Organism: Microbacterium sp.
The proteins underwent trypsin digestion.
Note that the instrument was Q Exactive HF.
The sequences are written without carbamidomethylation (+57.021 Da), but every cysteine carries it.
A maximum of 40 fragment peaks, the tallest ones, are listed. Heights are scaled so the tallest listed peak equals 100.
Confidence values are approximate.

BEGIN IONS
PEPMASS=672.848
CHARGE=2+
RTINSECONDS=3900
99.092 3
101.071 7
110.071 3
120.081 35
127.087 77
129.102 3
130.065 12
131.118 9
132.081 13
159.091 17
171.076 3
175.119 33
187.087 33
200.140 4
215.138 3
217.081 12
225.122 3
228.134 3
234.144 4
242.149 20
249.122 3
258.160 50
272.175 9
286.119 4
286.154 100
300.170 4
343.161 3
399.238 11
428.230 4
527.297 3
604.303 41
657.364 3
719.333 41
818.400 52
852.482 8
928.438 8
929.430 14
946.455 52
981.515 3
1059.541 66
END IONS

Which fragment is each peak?
175.119 is y(1) +R, 604.303 is y(6), 719.333 is y(7) +D, 818.400 is y(8) +V, 946.455 is y(9) +Q, 1059.541 is y(10) +L, 286.154 is b(2) +VW, 399.238 is b(3) +L, 527.297 is b(4) +Q, 928.438 is y(9)-H2O, 929.430 is y(9)-NH3, 258.160 is a(2), 200.140 is internal QV-CO, 228.134 is internal QV, 242.149 is internal LQ, 272.175 is internal WL-CO, 300.170 is internal WL, 343.161 is internal QVD, 428.230 is internal WLQ, 101.071 is imm. Q, 159.091 is imm. W

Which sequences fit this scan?
VWLQVDGGISDR
Assignment confidence: very high

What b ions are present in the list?
b2, b3 and b4.

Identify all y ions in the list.
y1, y6, y7, y8, y9 and y10.

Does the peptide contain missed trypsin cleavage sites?
None.

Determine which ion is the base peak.
m/z 286.154 is identified as b(2), representing the first 2 residues (VW), charge 1+.